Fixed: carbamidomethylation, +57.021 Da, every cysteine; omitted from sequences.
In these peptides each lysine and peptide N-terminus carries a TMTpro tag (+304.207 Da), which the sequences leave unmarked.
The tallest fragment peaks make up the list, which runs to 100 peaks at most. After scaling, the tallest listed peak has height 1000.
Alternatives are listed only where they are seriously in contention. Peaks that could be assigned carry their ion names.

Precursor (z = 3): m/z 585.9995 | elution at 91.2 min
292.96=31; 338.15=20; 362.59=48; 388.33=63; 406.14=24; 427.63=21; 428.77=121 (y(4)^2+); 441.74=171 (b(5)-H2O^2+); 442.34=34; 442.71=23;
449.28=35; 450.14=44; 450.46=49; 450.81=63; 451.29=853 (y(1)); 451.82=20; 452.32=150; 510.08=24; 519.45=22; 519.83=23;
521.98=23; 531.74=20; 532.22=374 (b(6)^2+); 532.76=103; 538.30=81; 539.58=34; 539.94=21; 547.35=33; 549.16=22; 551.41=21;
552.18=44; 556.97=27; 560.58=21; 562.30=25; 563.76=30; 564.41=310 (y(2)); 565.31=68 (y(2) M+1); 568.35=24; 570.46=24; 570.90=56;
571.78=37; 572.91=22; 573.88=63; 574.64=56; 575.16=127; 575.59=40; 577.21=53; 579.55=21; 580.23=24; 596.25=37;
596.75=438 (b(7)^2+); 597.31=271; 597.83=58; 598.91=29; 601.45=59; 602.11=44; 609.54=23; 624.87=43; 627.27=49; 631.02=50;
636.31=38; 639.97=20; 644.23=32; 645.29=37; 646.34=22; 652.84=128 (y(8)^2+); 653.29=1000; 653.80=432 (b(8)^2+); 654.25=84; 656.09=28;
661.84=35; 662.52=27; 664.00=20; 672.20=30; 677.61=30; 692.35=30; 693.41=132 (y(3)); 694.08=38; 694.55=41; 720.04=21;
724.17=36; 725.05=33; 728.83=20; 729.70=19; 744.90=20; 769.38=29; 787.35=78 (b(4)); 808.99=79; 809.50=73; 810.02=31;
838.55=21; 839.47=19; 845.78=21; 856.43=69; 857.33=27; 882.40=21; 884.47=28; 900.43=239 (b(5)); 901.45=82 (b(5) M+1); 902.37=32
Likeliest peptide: M(+15.99)YATIYELK (almost certain, 99%)
Theoretical neutral mass: 1754.9774 Da
Mass error: -0.4 ppm
Cleavages seen: 6 of 8
Measured neutral mass: 1754.977 Da

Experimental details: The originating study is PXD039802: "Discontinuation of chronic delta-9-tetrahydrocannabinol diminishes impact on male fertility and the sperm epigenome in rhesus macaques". The sample was obtained from Macaca mulatta. Sample details: run type: fraction series; material: seminal fluid; mixed conditions: pre-THC, moderate THC, heavy THC and post-discontinuation samples plus pooled reference. Protein cleavage by trypsin. Tandem mass spectra were obtained on Orbitrap Fusion. Expect fragment mass errors of up to 0.5 m/z.